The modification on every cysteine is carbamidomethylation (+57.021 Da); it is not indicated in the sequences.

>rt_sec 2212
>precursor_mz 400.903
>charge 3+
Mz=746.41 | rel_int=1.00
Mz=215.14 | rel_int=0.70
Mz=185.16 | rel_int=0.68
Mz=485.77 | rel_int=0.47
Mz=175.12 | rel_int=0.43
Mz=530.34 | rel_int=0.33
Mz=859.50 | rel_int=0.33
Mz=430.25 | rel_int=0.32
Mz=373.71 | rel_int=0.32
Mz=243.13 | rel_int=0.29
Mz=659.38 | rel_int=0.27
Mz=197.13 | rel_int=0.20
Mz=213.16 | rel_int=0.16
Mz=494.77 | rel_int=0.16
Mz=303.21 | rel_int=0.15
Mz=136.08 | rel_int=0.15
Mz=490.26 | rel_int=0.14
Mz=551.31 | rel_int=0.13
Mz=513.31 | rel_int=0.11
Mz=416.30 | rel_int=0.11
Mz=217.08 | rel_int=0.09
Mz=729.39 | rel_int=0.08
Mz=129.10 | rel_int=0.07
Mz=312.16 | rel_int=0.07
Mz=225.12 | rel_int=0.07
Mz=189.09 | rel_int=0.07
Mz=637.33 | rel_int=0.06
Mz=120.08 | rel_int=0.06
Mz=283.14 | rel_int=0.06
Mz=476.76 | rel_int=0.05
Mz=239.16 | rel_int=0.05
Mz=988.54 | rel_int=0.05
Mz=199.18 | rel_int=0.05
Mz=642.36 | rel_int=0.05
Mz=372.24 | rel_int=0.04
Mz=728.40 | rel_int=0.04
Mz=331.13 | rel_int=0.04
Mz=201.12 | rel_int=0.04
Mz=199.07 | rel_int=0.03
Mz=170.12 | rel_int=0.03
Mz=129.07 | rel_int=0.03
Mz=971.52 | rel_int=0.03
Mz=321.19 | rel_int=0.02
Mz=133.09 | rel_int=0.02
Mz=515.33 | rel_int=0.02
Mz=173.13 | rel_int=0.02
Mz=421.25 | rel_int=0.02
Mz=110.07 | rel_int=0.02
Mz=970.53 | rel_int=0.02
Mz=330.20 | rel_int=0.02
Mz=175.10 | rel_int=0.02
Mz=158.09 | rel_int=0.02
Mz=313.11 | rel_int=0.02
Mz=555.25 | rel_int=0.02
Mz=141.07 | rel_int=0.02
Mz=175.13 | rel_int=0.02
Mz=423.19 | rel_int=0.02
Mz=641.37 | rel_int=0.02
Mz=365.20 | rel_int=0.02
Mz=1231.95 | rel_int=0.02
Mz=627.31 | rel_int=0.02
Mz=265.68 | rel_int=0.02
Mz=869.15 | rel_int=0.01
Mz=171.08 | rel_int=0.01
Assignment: VLELSENLKR
ID confidence: 99%
Mods: none | Elemental formula: C52H93N15O17 | Explained intensity: 84% | Precursor neutral mass: 1199.687 Da | Order taken from the database: none
Interpreted peaks: [(746.41, "y6"), (215.14, "internal LE-CO"), (185.16, "a2"), (485.77, "y8-H2O^2"), (175.12, "y1"), (530.34, "y4"), (859.50, "y7"), (430.25, "y7^2"), (373.71, "y6^2"), (243.13, "internal LE"), (659.38, "y5"), (213.16, "b2"), (494.77, "y8^2"), (303.21, "y2"), (551.31, "y9^2"), (513.31, "y4-NH3"), (416.30, "y3"), (217.08, "internal SE"), (729.39, "y6-NH3"), (225.12, "internal LE-H2O"), (189.09, "internal SE-CO"), (988.54, "y8"), (642.36, "y5-NH3"), (728.40, "y6-H2O"), (331.13, "internal SEN"), (201.12, "internal LS"), (199.07, "internal SE-H2O"), (971.52, "y8-NH3"), (321.19, "y5-H2O^2"), (173.13, "internal LS-CO"), (421.25, "y7-H2O^2"), (970.53, "y8-H2O"), (330.20, "y5^2"), (158.09, "y1-NH3"), (313.11, "internal SEN-H2O"), (641.37, "y5-H2O"), (365.20, "y6-NH3^2"), (265.68, "y4^2")]

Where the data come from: Species sampled: Homo sapiens. For these spectra the fragmentation method was HCD.